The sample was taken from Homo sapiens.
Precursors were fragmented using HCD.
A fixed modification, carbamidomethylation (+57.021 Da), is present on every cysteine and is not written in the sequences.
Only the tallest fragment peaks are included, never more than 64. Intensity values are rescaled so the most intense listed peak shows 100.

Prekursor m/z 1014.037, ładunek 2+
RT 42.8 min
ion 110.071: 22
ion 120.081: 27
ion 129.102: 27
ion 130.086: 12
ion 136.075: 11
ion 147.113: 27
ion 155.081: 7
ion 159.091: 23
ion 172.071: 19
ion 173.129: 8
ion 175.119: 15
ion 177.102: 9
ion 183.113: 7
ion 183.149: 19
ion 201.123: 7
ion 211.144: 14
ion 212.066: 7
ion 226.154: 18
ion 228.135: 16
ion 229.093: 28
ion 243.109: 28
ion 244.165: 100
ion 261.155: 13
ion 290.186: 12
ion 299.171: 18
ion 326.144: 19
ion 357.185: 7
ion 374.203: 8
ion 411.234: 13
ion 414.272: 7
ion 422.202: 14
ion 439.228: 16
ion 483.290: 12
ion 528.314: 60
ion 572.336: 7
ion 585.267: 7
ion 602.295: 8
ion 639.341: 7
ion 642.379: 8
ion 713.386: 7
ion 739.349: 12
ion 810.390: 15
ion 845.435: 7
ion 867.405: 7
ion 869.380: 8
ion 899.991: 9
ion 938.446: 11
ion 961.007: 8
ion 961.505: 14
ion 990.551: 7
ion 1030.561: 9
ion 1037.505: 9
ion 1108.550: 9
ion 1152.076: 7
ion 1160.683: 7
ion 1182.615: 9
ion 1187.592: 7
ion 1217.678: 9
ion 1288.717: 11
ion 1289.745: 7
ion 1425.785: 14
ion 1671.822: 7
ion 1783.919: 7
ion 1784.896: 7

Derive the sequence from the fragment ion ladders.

Converting the precursor at m/z 1014.037 (2+) to neutral mass gives 2026.059 Da.

y ions read from the C-terminal end; the starting point is water plus a proton (19.018):
y1 147.113: +128.095 = K
y2 244.165: +97.052 = P
y4 414.272: +170.107 = possibly A + V, or G + L/I (order not shown)
y6 572.336: +158.064 = possibly A + S, or G + T (order not shown)
y 990.551: +418.215 = unidentified residues
y 1217.678: +227.127 = possibly A + R, or L/I + N, or Q + V (order not shown)
y 1288.717: +71.039 = A
y 1425.785: +137.068 = H
Going from the last y ion to the whole peptide (MH+): 601.28 = unidentified residues

Start at 1.007 (a proton) and follow the b series from the N-terminus:
b2 229.093: +228.086 = possibly M + P, or N + N (order not shown)
b3 326.144: +97.051 = P
b4 439.228: +113.084 = L/I
b5 602.295: +163.067 = Y
b6 739.349: +137.054 = H
b7 810.390: +71.041 = A
b8 867.405: +57.015 = G
b9 938.446: +71.041 = A
b10 1037.505: +99.059 = V
b11 1108.550: +71.045 = A
b 1783.919: +675.369 = unidentified residues
From the last b ion to the whole peptide (MH+ - H2O): 225.14 = possibly K + P (order not shown)

Across the two ladders, b 1108.550 to the complement of y 572.336: 347.19 = unidentified residues

Together the steps give <gap 228.086>PLYHAGAVA<gap 347.19><gap 158.064><gap 170.107>PK, with each open stretch written as its mass. L = Leu or Ile.

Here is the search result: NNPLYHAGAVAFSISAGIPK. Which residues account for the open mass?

Gap 228.086 -> NN (228.086)
Gap 347.19 -> FSI (347.185)
Gap 158.064 -> SA (158.069)
Gap 170.107 -> GI (170.106)
Peptide mass: 2026.064 Da (calculated).

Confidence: near certain, 99%
Interpreted peaks: 147.11 (y1 +K); 244.17 (y2 +P); 414.27 (y4 +GI); 572.34 (y6 +SA); 990.55 (y10); 1160.68 (y12 +AV); 1217.68 (y13 +G); 1288.72 (y14 +A); 1425.79 (y15 +H); 713.39 (y15++); 899.99 (y18++ +PLY); 229.09 (b2 +NN); 326.14 (b3 +P); 439.23 (b4 +L); 602.30 (b5 +Y); 739.35 (b6 +H); 810.39 (b7 +A); 867.41 (b8 +G); 938.45 (b9 +A); 1037.51 (b10 +V); 1108.55 (b11 +A); 1783.92 (b18); 129.10 (y1-H2O); 130.09 (y1-NH3); 226.15 (y2-H2O); 212.07 (b2-NH3); 422.20 (b4-NH3); 585.27 (b5-NH3); 411.23 (a4); 173.13 (SI-CO internal); 183.11 (SI-H2O internal); 183.15 (PL-CO internal); 201.12 (SI internal); 211.14 (PL internal); 228.14 (GAV internal); 299.17 (AGAV internal); 374.20 (PLY internal); 110.07 (immonium H); 120.08 (immonium F); 136.08 (immonium Y)